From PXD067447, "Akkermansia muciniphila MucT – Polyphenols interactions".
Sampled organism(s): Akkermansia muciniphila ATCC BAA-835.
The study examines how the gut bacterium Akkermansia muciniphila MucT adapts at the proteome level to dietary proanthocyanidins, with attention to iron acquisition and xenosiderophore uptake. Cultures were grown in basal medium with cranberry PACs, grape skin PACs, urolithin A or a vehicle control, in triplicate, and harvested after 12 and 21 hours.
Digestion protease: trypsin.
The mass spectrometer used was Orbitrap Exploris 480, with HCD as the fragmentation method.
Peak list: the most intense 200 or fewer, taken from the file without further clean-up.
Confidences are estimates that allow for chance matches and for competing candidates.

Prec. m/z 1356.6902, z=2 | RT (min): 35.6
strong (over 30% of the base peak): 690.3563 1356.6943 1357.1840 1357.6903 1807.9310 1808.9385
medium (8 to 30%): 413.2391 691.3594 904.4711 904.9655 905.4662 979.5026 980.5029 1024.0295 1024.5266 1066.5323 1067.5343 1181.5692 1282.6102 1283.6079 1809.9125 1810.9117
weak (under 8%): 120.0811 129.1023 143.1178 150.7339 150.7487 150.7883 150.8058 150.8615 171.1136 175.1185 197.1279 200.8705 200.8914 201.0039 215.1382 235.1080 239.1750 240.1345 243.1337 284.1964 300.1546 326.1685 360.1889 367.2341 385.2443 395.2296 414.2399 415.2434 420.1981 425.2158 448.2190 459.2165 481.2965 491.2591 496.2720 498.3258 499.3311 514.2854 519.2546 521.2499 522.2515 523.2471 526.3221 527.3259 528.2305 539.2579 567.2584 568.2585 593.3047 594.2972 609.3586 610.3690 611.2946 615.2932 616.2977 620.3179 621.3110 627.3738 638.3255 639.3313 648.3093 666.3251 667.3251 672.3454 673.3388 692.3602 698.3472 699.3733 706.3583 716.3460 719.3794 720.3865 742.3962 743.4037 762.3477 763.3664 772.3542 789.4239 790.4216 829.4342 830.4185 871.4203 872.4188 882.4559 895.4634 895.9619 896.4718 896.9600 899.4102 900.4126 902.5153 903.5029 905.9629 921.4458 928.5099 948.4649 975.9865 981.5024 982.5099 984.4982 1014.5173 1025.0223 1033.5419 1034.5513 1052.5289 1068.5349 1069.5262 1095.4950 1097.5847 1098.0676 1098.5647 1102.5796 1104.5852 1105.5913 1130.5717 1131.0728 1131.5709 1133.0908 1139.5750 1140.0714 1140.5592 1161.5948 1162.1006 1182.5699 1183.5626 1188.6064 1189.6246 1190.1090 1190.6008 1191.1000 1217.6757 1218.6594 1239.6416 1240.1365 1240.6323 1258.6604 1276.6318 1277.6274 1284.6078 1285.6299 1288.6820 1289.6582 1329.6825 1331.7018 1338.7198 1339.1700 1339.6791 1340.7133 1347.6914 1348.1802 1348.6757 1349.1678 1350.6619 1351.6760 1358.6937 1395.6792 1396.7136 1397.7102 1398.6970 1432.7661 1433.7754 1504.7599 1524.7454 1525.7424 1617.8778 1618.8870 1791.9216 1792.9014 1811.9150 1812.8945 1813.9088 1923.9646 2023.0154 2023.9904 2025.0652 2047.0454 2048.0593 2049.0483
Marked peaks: 175.1185 y1, 425.2158 y3, 593.3047 y5, 690.3563 y6, 789.4239 y7, 902.5153 y8, 1033.5419 y9, 1104.5852 y10, 1217.6757 y11, 1331.7018 y12, 1432.7661 y13, 1617.8778 y15, 1791.9216 y16, 2047.0454 y19, 1024.0295 y19^2, 1133.0908 y21^2, 1161.5948 y22^2, 1190.1090 y23^2, 1239.6416 y24^2, 235.1080 b2, 448.2190 b5, 519.2546 b6, 666.3251 b7, 763.3664 b8, 921.4458 b10, 1095.4950 b11, 1923.9646 b19, 2023.0154 b20, 672.3454 y6-H2O, 673.3388 y6-NH3, 1181.5692 y23-NH3^2, 648.3093 b7-H2O, 491.2591 a6, 638.3255 a7, 1347.6914 p-H2O^2, 1348.1802 p-NH3^2, 1356.6943 p^2, 615.2932 int(PSAC[Propionamide]GK), 120.0811 immonium F, 616.2977 int(PSAC[Propionamide]GK)+i, 639.3313 a7+i, 667.3251 b7+i, 691.3594 y6+i, 692.3602 y6+2i, 790.4216 y7+i, 1024.5266 y19^2+i, 1025.0223 y19^2+2i, 1034.5513 y9+i, 1105.5913 y10+i, 1162.1006 y22^2+i, 1240.1365 y24^2+i, 1240.6323 y24^2+2i, 1348.6757 p-NH3^2+i, 1349.1678 p-NH3^2+2i, 1433.7754 y13+i, 1618.8870 y15+i, 2048.0593 y19+i, 2049.0483 y19+2i
Best candidate: AYVGGAFPSAC[Propionamide]GKTNLAMLVPPASYR (70%)
Observed mass: 2711.366 Da